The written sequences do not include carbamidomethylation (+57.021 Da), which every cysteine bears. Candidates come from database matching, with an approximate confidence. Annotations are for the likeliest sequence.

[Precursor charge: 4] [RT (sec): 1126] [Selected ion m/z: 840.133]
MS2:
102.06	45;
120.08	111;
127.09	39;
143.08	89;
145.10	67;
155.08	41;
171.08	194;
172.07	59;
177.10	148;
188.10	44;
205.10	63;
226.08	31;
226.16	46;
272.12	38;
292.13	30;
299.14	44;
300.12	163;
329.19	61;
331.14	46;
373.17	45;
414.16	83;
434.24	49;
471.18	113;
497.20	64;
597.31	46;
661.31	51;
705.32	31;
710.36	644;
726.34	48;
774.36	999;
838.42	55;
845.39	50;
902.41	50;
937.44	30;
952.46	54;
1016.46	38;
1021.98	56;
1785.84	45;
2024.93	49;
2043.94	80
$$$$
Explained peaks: {"329.19": "y3", "661.31": "y6", "774.36": "y7", "845.39": "y8", "902.41": "y9", "1016.46": "y10", "205.10": "b2", "292.13": "b3", "705.32": "b8", "1785.84": "b20", "1021.98": "b23²⁺", "597.31": "y6-CH4SO", "710.36": "y7-CH4SO", "952.46": "y10-CH4SO", "331.14": "b4-H2O", "2024.93": "b23-H2O", "177.10": "a2", "127.09": "internal GP-CO", "143.08": "internal GP[+15.9949]-CO", "155.08": "internal GP", "171.08": "internal GP[+15.9949]", "172.07": "internal NG", "226.16": "internal PK", "299.14": "internal P[+15.9949]GQ", "300.12": "internal GEP[+15.9949]", "373.17": "internal SGLD", "414.16": "internal P[+15.9949]GEN", "471.18": "internal P[+15.9949]GENG", "102.06": "E immonium", "120.08": "F immonium"}
Top hit: GFSGLDGAKGDAGP[+15.9949]AGPKGEP[+15.9949]GSP[+15.9949]GENGAP[+15.9949]GQM[+15.9949]GPR (confidence 15%); or GFSGLDGAKGDAGPAGP[+15.9949]KGEP[+15.9949]GSP[+15.9949]GENGAP[+15.9949]GQM[+15.9949]GPR (confidence 15%)
Localization is not certain.
Precursor neutral mass: 3356.503 Da

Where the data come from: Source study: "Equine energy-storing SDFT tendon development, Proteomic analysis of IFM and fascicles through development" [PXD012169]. Organism of origin: Equus caballus. Recorded for this sample: material: superficial digital flexor tendon fascicles; time: 1-2 years. The proteins underwent trypsin digestion. The measurements were made on Q Exactive.